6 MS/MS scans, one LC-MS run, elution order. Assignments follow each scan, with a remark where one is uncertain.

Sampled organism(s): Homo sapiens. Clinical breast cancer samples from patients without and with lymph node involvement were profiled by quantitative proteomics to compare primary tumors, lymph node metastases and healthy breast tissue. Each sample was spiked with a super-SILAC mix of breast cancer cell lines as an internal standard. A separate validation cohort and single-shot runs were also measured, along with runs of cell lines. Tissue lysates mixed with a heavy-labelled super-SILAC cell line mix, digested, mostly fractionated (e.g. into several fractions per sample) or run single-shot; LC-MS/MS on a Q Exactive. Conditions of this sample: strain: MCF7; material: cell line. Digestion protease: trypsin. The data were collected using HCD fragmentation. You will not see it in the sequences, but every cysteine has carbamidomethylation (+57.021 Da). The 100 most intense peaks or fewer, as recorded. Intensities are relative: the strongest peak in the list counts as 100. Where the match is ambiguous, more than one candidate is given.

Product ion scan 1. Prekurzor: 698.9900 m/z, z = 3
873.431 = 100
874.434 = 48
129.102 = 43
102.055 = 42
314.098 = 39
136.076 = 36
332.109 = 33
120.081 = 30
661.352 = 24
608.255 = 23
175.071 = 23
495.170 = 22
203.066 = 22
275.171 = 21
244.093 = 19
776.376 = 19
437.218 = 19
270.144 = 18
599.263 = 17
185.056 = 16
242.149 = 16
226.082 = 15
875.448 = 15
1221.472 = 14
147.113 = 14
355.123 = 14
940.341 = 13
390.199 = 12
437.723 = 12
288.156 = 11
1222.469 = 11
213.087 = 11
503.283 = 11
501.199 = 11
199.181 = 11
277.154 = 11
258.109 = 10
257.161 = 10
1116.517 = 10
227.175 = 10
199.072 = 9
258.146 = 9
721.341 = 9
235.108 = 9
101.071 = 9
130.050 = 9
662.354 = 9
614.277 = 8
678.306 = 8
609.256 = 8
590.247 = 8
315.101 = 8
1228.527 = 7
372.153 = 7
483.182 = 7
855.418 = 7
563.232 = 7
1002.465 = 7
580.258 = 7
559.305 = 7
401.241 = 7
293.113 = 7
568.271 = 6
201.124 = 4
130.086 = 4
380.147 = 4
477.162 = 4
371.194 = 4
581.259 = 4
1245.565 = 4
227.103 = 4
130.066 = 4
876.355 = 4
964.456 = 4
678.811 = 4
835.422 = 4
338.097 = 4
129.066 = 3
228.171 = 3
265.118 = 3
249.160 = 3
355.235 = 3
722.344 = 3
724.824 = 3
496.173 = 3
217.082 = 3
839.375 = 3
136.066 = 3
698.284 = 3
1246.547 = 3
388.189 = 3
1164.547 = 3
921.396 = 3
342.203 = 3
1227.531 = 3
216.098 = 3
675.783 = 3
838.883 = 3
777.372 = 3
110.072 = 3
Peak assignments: imm Q at 101.071, imm E at 102.055, y1-H2O at 129.102, y1-NH3 at 130.086, imm Y at 136.076, y1 at 147.113, a2 at 175.071, b2-H2O at 185.056, int SE-H2O at 199.072, int LL-CO at 199.181, b2 at 203.066, int PD at 213.087, int EN-CO at 216.098, int SE at 217.082, int EN-H2O at 226.082, int EP at 227.103, int LL at 227.175, int LQ at 242.149, int EN at 244.093, int YL-CO at 249.160, y2-H2O at 257.161, int QE at 258.109, y2-NH3 at 258.146, int EY-CO at 265.118, y2 at 275.171, int YL at 277.154, int EY at 293.113, b3-H2O at 314.098, b3-H2O isotope at 315.101, b3 at 332.109, int LLQ at 355.235, int LQE at 371.194, int QEN at 372.153, int SEY at 380.147, y3 at 390.199, y8++ at 437.218, y8++ isotope at 437.723, b4-H2O at 477.162, b4 at 495.170, b4 isotope at 496.173, y4 at 503.283, a5 at 580.258, a5 isotope at 581.259, b5-H2O at 590.247, int PDGTLD at 599.263, b5 at 608.255, b5 isotope at 609.256, y11-H2O++ at 614.277, y6 at 661.352, y6 isotope at 662.354, y12-H2O++ at 678.306, y12-H2O++ isotope at 678.811, b6 at 721.341, b6 isotope at 722.344, y7 at 776.376, y8-H2O at 855.418, y8 at 873.431, y8 isotope at 874.434, y9 at 1002.465, y10 at 1116.517, y11-NH3 at 1228.527, y11 at 1245.565
Peptide call: DSEYLLQENEPDGTLDQK selected as M+1, probability 0.90
Chemical formula: C88H136N22O37
Share of listed intensity explained: 77%
Organism: Homo sapiens
Order not shown by the fragments: D1-S2, G13-T14

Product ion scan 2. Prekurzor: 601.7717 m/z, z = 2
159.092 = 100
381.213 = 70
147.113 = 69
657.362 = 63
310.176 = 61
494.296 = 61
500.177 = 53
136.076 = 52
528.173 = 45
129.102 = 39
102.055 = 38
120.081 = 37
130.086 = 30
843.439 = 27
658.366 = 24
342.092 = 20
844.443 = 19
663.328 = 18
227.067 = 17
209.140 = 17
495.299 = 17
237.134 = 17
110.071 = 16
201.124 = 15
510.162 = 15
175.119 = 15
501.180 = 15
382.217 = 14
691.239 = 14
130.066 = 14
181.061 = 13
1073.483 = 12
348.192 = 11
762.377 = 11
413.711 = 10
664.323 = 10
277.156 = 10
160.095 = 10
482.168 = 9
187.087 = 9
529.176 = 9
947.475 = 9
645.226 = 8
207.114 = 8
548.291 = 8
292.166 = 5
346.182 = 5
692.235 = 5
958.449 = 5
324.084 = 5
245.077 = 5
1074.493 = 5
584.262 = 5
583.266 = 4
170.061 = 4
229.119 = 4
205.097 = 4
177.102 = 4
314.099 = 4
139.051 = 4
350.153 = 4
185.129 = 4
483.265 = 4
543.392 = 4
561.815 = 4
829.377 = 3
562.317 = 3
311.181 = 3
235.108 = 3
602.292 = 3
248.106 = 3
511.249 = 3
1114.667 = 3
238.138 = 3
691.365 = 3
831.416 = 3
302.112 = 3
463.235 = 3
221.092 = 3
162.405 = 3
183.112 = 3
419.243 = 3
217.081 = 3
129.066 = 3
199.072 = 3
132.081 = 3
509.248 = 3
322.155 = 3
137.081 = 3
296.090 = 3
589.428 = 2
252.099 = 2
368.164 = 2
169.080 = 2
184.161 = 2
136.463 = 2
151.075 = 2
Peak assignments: a1 at 102.055, y1-H2O at 129.102, y1-NH3 at 130.086, imm Y at 136.076, imm Y isotope at 137.081, y1 at 147.113, imm W at 159.092, imm W isotope at 160.095, int LA at 185.129, int AY-CO at 207.114, a2 at 217.081, b2-H2O at 227.067, int AY at 235.108, b2 at 245.077, int YL at 277.156, y2-H2O at 292.166, int DW at 302.112, y2 at 310.176, y2 isotope at 311.181, b3-H2O at 342.092, int YLA at 348.192, y3 at 381.213, y3 isotope at 382.217, y6-NH3++ at 413.711, int WYL at 463.235, y4 at 494.296, y4 isotope at 495.299, b4-H2O at 528.173, b4-H2O isotope at 529.176, y5 at 657.362, y5 isotope at 658.366, b5-H2O at 691.239, y6 at 843.439, y6 isotope at 844.443
Peptide call: EN(+0.98)DWYLAYK, probability 0.99
Chemical formula: C57H75N11O18
Share of listed intensity explained: 65%
Organism: Homo sapiens
Order not shown by the fragments: E1-N2

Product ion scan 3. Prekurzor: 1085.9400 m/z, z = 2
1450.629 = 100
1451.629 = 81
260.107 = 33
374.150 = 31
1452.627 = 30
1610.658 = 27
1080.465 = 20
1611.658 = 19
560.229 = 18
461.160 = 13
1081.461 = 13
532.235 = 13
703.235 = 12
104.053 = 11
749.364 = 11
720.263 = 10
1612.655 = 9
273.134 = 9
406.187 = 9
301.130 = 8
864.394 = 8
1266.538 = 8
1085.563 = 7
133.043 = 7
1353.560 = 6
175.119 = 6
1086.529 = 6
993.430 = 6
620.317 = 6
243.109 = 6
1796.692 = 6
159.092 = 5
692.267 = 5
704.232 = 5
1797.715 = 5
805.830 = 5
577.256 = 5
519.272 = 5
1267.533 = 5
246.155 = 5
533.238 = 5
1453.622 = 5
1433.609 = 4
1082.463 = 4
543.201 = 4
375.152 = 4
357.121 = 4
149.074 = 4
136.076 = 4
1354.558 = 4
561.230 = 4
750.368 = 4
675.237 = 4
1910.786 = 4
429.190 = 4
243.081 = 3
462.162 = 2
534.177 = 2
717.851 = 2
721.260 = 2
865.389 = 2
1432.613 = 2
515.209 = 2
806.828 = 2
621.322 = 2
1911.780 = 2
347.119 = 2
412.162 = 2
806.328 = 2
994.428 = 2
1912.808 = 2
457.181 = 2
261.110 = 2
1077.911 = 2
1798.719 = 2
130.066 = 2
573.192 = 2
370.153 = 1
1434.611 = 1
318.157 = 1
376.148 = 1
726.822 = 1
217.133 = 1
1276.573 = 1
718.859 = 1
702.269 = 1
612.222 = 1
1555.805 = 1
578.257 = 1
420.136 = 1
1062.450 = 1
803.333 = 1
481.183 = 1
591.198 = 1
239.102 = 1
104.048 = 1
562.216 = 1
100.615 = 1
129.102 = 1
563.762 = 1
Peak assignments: imm M at 104.053, imm C(cam) at 133.043, imm W at 159.092, y1 at 175.119, b2-NH3 at 243.081, int QN at 243.109, y2 at 246.155, b2 at 260.107, b2 isotope at 261.110, int NW-CO at 273.134, int NW at 301.130, int WC at 347.119, b3-NH3 at 357.121, b3 at 374.150, b3 isotope at 375.152, y3 at 406.187, int QNW at 429.190, int NWC at 461.160, int NWC isotope at 462.162, y4 at 519.272, a4 at 532.235, a4 isotope at 533.238, b4-NH3 at 543.201, b4 at 560.229, b4 isotope at 561.230, y5 at 620.317, y5 isotope at 621.322, a5 at 692.267, int PSWSED at 702.269, b5-NH3 at 703.235, b5-NH3 isotope at 704.232, b5 at 720.263, b5 isotope at 721.260, y6 at 749.364, y6 isotope at 750.368, y13++ at 805.830, y13++ isotope at 806.328, y13++ 2nd isotope at 806.828, y7 at 864.394, y8 at 993.430, y8 isotope at 994.428, y9-H2O at 1062.450, y9 at 1080.465, y9 isotope at 1081.461, y9 2nd isotope at 1082.463, y10 at 1266.538, y10 isotope at 1267.533, y11 at 1353.560, y11 isotope at 1354.558, y12-H2O at 1432.613, y12-NH3 at 1433.609, y12-NH3 isotope at 1434.611, y12 at 1450.629, y12 isotope at 1451.629, y12 2nd isotope at 1452.627, y12 3rd isotope at 1453.622, y13 at 1610.658, y13 isotope at 1611.658, y13 2nd isotope at 1612.655, y15 at 1910.786, y15 isotope at 1911.780
Peptide call: MQNWCPSWSEDETLCAR selected as M+1, probability 0.90
Chemical formula: C90H132N26O31S3
Share of listed intensity explained: 89%
Organism: Homo sapiens
Order not shown by the fragments: M1-Q2

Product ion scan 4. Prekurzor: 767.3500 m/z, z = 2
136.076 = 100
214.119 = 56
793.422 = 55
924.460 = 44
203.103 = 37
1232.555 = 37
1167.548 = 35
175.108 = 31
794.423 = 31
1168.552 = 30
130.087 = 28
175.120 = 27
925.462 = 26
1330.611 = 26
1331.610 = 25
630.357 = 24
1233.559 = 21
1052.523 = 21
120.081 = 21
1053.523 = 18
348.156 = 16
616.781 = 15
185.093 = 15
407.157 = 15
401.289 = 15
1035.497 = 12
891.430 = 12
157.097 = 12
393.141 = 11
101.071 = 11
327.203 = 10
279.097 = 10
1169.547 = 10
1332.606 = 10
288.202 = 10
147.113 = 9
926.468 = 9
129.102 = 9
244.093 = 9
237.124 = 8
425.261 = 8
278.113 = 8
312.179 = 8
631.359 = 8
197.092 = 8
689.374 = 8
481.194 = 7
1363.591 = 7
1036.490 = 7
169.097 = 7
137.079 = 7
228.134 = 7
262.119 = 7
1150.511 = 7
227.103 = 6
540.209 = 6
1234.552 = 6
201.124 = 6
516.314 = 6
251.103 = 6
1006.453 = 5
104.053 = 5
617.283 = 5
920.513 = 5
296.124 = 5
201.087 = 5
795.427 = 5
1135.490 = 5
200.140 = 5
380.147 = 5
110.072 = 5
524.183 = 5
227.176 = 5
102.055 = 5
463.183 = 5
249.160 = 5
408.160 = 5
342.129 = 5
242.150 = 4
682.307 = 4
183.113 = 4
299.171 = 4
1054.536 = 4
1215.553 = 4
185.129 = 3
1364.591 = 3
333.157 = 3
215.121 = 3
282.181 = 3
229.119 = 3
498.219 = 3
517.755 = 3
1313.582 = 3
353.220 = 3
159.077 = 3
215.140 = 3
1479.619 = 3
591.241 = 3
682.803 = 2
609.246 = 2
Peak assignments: imm Q at 101.071, imm M at 104.053, imm Y at 136.076, imm Y isotope at 137.079, a2 at 175.108, y1 at 175.120, b2-H2O at 185.093, int DL-CO at 201.124, b2 at 203.103, int LL at 227.176, int DL at 229.119, int DQ at 244.093, int YD-CO at 251.103, int YN at 278.113, int YD at 279.097, y2 at 288.202, b3-H2O at 348.156, int TYD at 380.147, int YND at 393.141, y3 at 401.289, int YDQ at 407.157, int YDQ isotope at 408.160, b4-H2O at 463.183, b4 at 481.194, y4 at 516.314, y8-H2O++ at 517.755, int MYND at 524.183, b5-H2O at 591.241, b5 at 609.246, y5 at 630.357, y5 isotope at 631.359, y6 at 793.422, y6 isotope at 794.423, y6 2nd isotope at 795.427, y7 at 924.460, y7 isotope at 925.462, y7 2nd isotope at 926.468, y8-NH3 at 1035.497, y8 at 1052.523, y8 isotope at 1053.523, y9-NH3 at 1150.511, y9 at 1167.548, y9 isotope at 1168.552, y9 2nd isotope at 1169.547, y10-NH3 at 1313.582, y10 at 1330.611, y10 isotope at 1331.610, y10 2nd isotope at 1332.606
Peptide call: TTYDQMYNDLLR selected as M+1, probability 0.90
Chemical formula: C66H101N17O23S
Share of listed intensity explained: 64%
Organism: Homo sapiens
Order not shown by the fragments: none

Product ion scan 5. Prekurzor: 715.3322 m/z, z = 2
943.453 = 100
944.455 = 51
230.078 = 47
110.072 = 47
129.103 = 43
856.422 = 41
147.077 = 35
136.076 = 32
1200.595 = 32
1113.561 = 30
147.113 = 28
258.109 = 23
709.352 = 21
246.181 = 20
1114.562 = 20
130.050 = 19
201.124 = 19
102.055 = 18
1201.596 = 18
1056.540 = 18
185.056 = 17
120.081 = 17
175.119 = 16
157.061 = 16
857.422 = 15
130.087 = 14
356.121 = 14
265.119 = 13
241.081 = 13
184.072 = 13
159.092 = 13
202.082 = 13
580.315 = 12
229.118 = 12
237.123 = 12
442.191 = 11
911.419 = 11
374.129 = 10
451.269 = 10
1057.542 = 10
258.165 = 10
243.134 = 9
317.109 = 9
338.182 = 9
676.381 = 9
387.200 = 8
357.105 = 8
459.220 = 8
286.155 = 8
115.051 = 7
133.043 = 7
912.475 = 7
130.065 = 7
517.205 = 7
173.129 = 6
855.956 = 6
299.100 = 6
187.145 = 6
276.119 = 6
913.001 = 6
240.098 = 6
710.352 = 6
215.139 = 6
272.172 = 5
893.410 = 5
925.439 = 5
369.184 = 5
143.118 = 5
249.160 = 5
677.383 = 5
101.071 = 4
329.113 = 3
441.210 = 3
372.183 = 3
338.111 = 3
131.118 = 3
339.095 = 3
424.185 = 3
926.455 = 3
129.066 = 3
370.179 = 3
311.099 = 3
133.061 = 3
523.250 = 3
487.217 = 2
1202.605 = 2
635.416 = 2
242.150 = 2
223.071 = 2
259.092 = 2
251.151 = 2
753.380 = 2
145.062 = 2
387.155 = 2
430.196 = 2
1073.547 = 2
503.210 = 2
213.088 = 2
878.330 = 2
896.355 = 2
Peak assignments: imm E at 102.055, imm F at 120.081, imm Y at 136.076, int SG at 145.062, int LS-CO at 173.129, y1 at 175.119, int LS at 201.124, a2 at 202.082, int EL-CO at 215.139, b2 at 230.078, int EE-H2O at 241.081, int EL at 243.134, int EE at 259.092, b3-H2O at 299.100, b3 at 317.109, y2 at 338.182, b4-H2O at 356.121, b4-NH3 at 357.105, b4 at 374.129, y3 at 451.269, a5 at 459.220, b5 at 487.217, y4 at 580.315, y5 at 709.352, y5 isotope at 710.352, y6 at 856.422, y6 isotope at 857.422, y7-H2O at 925.439, y7 at 943.453, y7 isotope at 944.455, y8 at 1056.540, y8 isotope at 1057.542, y9 at 1113.561, y9 isotope at 1114.562, y10 at 1200.595, y10 isotope at 1201.596, y10 2nd isotope at 1202.605
Peptide call: NN(+0.98)SGLSFEELYR, probability 0.80 / N(+0.98)NSGLSFEELYR, probability 0.15
Organism: Homo sapiens

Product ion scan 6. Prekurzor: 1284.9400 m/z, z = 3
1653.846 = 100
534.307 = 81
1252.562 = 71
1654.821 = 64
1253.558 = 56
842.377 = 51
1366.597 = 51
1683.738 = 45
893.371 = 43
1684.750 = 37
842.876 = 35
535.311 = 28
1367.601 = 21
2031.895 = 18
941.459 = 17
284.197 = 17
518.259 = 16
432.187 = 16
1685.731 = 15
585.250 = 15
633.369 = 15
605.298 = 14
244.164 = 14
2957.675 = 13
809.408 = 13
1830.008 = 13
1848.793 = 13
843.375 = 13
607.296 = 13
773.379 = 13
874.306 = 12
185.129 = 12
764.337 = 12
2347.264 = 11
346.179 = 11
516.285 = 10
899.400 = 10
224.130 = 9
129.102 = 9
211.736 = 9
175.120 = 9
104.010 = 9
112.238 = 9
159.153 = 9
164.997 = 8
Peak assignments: y1 at 175.120, b2 at 185.129, int NPGY at 432.187, b5 at 518.259, b6 at 605.298, y6 at 764.337, b8 at 773.379, y14++ at 842.377, y14++ isotope at 842.876, y14++ 2nd isotope at 843.375, y7 at 893.371, y15++ at 899.400, b10-H2O at 941.459, y10 at 1252.562, y10 isotope at 1253.558, y11 at 1366.597, y11 isotope at 1367.601, y14 at 1683.738, y14 isotope at 1684.750
Peptide call: IADAFSPASVDNQLNAQLAAGNPGYNPYVECQDSVR selected as M+1, probability 0.85
Chemical formula: C165H251N47O58S
Share of listed intensity explained: 50%
Organism: Homo sapiens
Order not shown by the fragments: I1-A2, D3-F5, P7-A8, S9-G21, P23-Y25, P27-V29, C31-V35